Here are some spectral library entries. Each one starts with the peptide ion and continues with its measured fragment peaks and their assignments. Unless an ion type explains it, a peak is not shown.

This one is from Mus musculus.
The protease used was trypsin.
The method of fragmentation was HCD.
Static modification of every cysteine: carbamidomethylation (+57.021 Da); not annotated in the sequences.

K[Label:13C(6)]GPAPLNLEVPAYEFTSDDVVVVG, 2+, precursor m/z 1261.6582
120.081	12	F immonium
136.076	9	Y immonium
175.108	6	y(2)
318.093	8	internal-SDD
325.185	7	internal-PLN
330.129	4	internal-DDV
332.160	10	internal-PAY
341.218	20	internal-LNL
357.176	8	internal-NLE
360.233	12	b(4)
417.160	5	internal-SDDV
419.140	12	internal-TSDD
438.271	4	internal-PLNL
440.181	4	internal-YEF
461.202	27	internal-PAYE
567.314	8	internal-PLNLE
570.370	6	b(6)
608.270	11	internal-PAYEF
666.381	8	internal-PLNLEV
678.884	6	b(13)(2+)
684.411	4	b(7)
709.316	9	internal-PAYEFT
743.405	13	b(14)(2+)
797.494	8	b(8)
816.941	7	b(15)(2+)
867.463	9	b(16)(2+)
901.972	4	b(17)-H2O(2+)
926.540	18	b(9)
997.612	8	a(10)
1025.607	100	b(10)
1026.006	8	b(19)(2+)
1075.542	4	b(20)(2+)
1193.699	11	b(12)
1356.765	11	b(13)
1485.805	13	b(14)
1632.877	6	b(15)
Confidence in the match: confident, 99%

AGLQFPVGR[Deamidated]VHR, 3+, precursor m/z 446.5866
101.071	37	a(2)
110.072	13	H immonium
120.081	47	F immonium
129.066	16	b(2)
143.118	36	internal-GL-CO
169.134	55	internal-PV-CO
171.113	18	internal-GL
175.119	50	y(1)
197.129	26	internal-PV
217.134	16	internal-FP-CO
242.150	55	b(3)
245.128	16	internal-FP
248.139	37	internal-QF-CO
276.134	17	internal-QF
299.171	18	internal-GLQ
304.667	5	y(5)-NH3(2+)
312.177	24	y(2)
344.197	7	internal-FPV
362.715	3	y(6)(2+)
370.209	6	b(4)
389.218	2	internal-LQF
402.727	32	y(7)-NH3(2+)
411.242	100	y(3)
472.256	5	internal-QFPV
476.264	11	y(8)-NH3(2+)
484.775	27	y(8)(2+)
517.278	8	b(5)
540.291	10	y(9)-NH3(2+)
551.304	2	y(4)-NH3
568.334	3	y(4)
608.326	39	y(5)-NH3
625.353	64	y(5)
647.360	2	internal-PVGR[Deamidated]VH
707.397	16	y(6)-NH3
724.421	28	y(6)
804.449	18	y(7)-NH3
821.475	60	y(7)
968.545	7	y(8)
Confidence in the match: fairly confident, 90%

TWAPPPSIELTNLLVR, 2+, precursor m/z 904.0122
141.102	9	internal-AP-CO
157.097	1	internal-PS-CO
159.092	4	W immonium
167.118	6	internal-PP-CO
169.098	7	internal-AP
175.119	9	y(1)
185.092	5	internal-PS
195.113	11	internal-PP
228.134	1	internal-NL
260.140	14	a(2)
266.150	1	internal-APP
274.187	3	y(2)
282.145	1	internal-PPS
288.134	21	b(2)
359.173	5	b(3)
379.199	1	internal-PPPS
387.272	2	y(3)
395.229	1	internal-PPSI
427.220	2	internal-PSIE
492.280	1	internal-PPPSI
614.400	1	y(5)
627.875	16	y(11)(2+)
676.401	100	y(12)(2+)
715.444	6	y(6)
724.928	69	y(13)(2+)
828.530	9	y(7)
957.577	12	y(8)
1070.652	6	y(9)
1157.686	7	y(10)
1254.742	33	y(11)
1351.796	22	y(12)
1448.845	12	y(13)
1519.885	5	y(14)
Confidence in the match: confident, 99%

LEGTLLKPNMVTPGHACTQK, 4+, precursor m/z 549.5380
101.071	6	Q immonium
102.055	14	E immonium
104.053	13	M immonium
110.072	21	H immonium
129.102	75	y(1)-H2O
130.086	8	y(1)-NH3
131.082	5	internal-GT-CO
141.066	6	internal-GT-H2O
147.113	11	y(1)
159.076	5	internal-GT
201.123	5	internal-VT
212.103	17	internal-PN
215.139	100	a(2)
226.155	5	internal-KP
242.186	9	internal-LK
243.134	41	b(2)
258.145	5	y(2)-NH3
270.108	5	internal-EGT-H2O
272.160	12	a(3)
275.171	3	y(2)
288.119	2	internal-EGT
300.155	3	b(3)
343.143	19	internal-PNM
355.197	5	internal-VTPG
363.177	3	internal-PGHA
372.676	13	y(6)(2+)
376.220	2	y(3)
383.191	9	b(4)-H2O
385.244	5	internal-GTLL
401.187	5	y(7)(2+)
442.211	11	internal-PNMV
449.713	49	y(8)(2+)
471.237	6	internal-KPNM
496.276	5	b(5)-H2O
500.237	9	y(9)(2+)
523.208	5	internal-PGHAC
536.248	13	y(4)
543.261	3	internal-PNMVT
607.286	18	y(5)
624.256	5	internal-PGHACT
711.837	2	y(13)-H2O(2+)
720.839	10	y(13)(2+)
744.344	7	y(6)
784.883	3	y(14)(2+)
801.365	15	y(7)
880.404	2	y(8)-H2O
898.418	62	y(8)
981.457	2	y(9)-H2O
999.465	20	y(9)
Confidence in the match: confident, 99%

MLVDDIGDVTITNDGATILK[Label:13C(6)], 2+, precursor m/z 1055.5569
104.053	13	M immonium
135.122	9	y(1)-H2O
136.106	4	y(1)-NH3
153.133	10	y(1)
171.112	3	internal-IG
185.165	3	internal-LV-CO
197.128	3	internal-TI-H2O
201.123	9	internal-VT
213.159	5	internal-LV
215.139	3	internal-TI
216.098	3	internal-TN
217.137	88	a(2)
229.118	5	internal-DI
244.093	3	internal-DGA
245.131	100	b(2)
266.216	16	y(2)
286.138	5	internal-DIG
328.187	9	internal-LVD
330.129	38	internal-VDD
344.145	12	internal-DDI
344.199	21	b(3)
379.301	3	y(3)
401.168	4	internal-DDIG
443.212	18	internal-LVDD
459.225	15	b(4)
480.349	16	y(4)
551.385	3	y(5)
556.244	11	b(5)-H2O
574.253	40	b(5)
608.407	34	y(6)
659.340	3	a(6)
669.324	3	b(6)-H2O
687.339	8	b(6)
723.433	9	y(7)
837.473	20	y(8)
859.386	5	b(8)
938.524	40	y(9)
1051.610	14	y(10)
1152.656	49	y(11)
1251.727	15	y(12)
1366.743	12	y(13)
1405.759	3	y(14)-H2O
1423.771	46	y(14)
Confidence in the match: confident, 99%

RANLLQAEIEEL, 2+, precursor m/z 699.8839
101.072	4	Q immonium
102.055	27	E immonium
132.102	31	y(1)
173.092	2	internal-AE-CO
200.103	2	internal-QA
200.139	2	internal-NL-CO
201.087	12	internal-AE
228.134	3	internal-NL
231.098	6	internal-EE-CO
241.082	18	internal-EE-H2O
242.150	4	internal-LQ
243.134	76	y(2)-H2O
259.093	20	internal-EE
261.145	6	y(2)
311.135	1	internal-QAE-H2O
314.171	4	internal-AEI
329.146	4	internal-QAE
342.188	3	b(3)
348.711	12	b(6)(2+)
372.177	15	y(3)-H2O
375.717	3	b(7)-NH3(2+)
384.230	19	b(7)(2+)
390.186	3	y(3)
427.278	4	a(4)
440.240	2	b(8)-NH3(2+)
442.230	2	internal-LQAE
443.213	2	internal-AEIE
448.751	10	b(8)(2+)
455.273	10	b(4)
505.292	1	b(9)(2+)
540.361	4	a(5)
568.357	24	b(5)
668.422	4	a(6)
696.416	33	b(6)
739.459	7	a(7)
767.453	21	b(7)
868.500	12	a(8)
879.468	5	b(8)-NH3
896.495	100	b(8)
981.586	12	a(9)
992.558	2	b(9)-NH3
1009.580	26	b(9)
1110.628	12	a(10)
1121.600	2	b(10)-NH3
1138.622	31	b(10)
1239.672	3	a(11)
1267.666	6	b(11)
Confidence in the match: confident, 99%